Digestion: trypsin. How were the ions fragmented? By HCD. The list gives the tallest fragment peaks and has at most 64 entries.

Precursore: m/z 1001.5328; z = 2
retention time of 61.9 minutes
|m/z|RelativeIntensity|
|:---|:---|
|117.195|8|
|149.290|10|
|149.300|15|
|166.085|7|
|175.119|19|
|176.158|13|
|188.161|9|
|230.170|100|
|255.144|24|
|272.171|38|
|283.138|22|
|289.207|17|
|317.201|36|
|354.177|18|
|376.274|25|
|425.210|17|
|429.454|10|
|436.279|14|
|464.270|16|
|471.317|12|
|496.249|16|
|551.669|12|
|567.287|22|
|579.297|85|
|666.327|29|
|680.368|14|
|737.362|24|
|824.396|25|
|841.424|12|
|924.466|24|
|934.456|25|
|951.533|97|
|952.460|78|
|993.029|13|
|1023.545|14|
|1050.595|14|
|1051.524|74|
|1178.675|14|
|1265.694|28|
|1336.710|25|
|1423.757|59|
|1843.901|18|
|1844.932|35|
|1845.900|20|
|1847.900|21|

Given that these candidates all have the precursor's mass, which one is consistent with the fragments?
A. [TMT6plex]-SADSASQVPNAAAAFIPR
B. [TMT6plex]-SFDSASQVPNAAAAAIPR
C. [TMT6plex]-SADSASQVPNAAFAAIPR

B = [TMT6plex]-SFDSASQVPNAAAAAIPR. Matching b and y ions: 3 for A, 14 for B and 3 for C.

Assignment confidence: almost certain
Fragment assignments: {"175.12": "y1", "230.17": "whole tag", "255.14": "y2-NH3", "272.17": "y2", "283.14": "PNA internal", "289.21": "a1", "317.20": "b1", "354.18": "PNAA internal", "425.21": "PNAAA internal", "436.28": "a2", "464.27": "b2", "496.25": "PNAAAA internal", "579.30": "b3", "666.33": "b4", "737.36": "b5", "824.40": "b6", "924.47": "a7", "951.53": "y10", "952.46": "b7", "1050.60": "y11", "1051.52": "b8", "1265.69": "y13", "1423.76": "y15"}